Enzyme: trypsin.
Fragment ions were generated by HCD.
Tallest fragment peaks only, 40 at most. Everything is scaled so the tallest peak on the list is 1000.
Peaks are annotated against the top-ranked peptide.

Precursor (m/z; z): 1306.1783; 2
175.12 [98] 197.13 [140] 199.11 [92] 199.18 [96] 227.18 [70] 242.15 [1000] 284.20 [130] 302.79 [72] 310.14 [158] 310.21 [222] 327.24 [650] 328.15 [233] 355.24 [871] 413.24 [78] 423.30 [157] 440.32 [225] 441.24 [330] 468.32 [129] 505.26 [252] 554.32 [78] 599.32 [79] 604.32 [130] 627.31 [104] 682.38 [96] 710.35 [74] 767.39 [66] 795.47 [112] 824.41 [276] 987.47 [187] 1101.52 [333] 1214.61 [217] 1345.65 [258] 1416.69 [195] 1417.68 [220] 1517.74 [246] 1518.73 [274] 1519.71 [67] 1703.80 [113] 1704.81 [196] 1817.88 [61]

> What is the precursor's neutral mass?
The calculation (m/z − 1.00728) × 2 returns 2610.342 Da.

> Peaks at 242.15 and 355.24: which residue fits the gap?
That is a gap of 113.09, so it matches leucine or isoleucine (L/I) (residue mass 113.08).

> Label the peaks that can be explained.
242.15 is b3; 355.24 is b4; 327.24 is a4; 1101.52 is y9; 441.24 is internal-LPTE; 824.41 is y7; 1518.73 is y13 iso1; 1345.65 is y11; 505.26 is y4; 1517.74 is y13; 328.15 is internal-PTE; 440.32 is a5; 1417.68 is y12 iso1; 1214.61 is y10; 1704.81 is y14 iso1; 1416.69 is y12; 987.47 is y8; 310.14 is internal-PTE-H2O; 284.20 is internal-GLI; 604.32 is y5; 468.32 is b5; 1703.80 is y14; 795.47 is b8; 175.12 is y1; 199.18 is internal-LI-CO; 199.11 is internal-PT; 227.18 is internal-LI; 767.39 is y6

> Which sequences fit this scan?
#1 AGLILPTELWTAMLNYGYVGC[Carbamidomethyl]IR, 0.99